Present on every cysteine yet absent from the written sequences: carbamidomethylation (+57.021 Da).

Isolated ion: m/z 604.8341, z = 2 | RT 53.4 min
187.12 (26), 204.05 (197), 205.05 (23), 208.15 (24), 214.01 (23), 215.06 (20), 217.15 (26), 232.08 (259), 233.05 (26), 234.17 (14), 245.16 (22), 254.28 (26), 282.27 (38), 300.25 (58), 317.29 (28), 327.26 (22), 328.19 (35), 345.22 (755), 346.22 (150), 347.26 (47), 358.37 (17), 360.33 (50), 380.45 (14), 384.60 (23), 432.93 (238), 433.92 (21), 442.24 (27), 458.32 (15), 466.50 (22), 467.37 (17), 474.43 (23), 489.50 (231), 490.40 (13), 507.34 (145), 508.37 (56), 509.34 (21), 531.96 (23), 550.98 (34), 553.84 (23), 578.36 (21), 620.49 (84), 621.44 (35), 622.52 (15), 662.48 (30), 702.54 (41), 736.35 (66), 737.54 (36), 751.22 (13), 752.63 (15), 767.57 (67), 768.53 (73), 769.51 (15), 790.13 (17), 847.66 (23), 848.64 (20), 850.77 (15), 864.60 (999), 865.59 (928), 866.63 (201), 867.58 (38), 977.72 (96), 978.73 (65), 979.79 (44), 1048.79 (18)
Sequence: CALPFIFRGK (99%)
PTMs: only the fixed ones
Formula: C57H89N15O12S
Precursor mass error: +0.1 ppm
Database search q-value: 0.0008
Measured neutral mass: 1207.654 Da
Interpreted peaks: 187.12 [y2-17], 204.05 [a2 or y2], 232.08 [b2], 317.29 [a3], 327.26 [b3-18], 345.22 [b3], 360.33 [y3], 432.93 [y7^2], 442.24 [b4], 489.50 [y8^2], 507.34 [y4], 508.37 [y4 iso1], 620.49 [y5], 621.44 [y5 iso1], 702.54 [b6], 767.57 [y6], 847.66 [y7-17], 864.60 [y7], 977.72 [y8], 978.73 [y8 iso1]

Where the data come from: The sample under study is from Sus scrofa domesticus. The study characterises the proteomes of boar epididymal spermatozoa, ejaculated spermatozoa and seminal plasma to identify seminal plasma proteins bound to ejaculated sperm. Pooled samples from several boars were separated by SDS-PAGE into 20 gel bands each, and each band was analysed by nanoLC-MS/MS, in technical triplicate for the sperm samples. Recorded for this sample: strain: Pietrain; material: ejaculated spermatozoa; health: mature fertile; fraction: gel band 18; extract: SDS extraction, SDS-PAGE in-gel tryptic digest. The sample was digested using trypsin. Mass spectrometer: LTQ Orbitrap Velos. Fragmentation method: CID. Expect fragment mass errors of up to 0.5 m/z.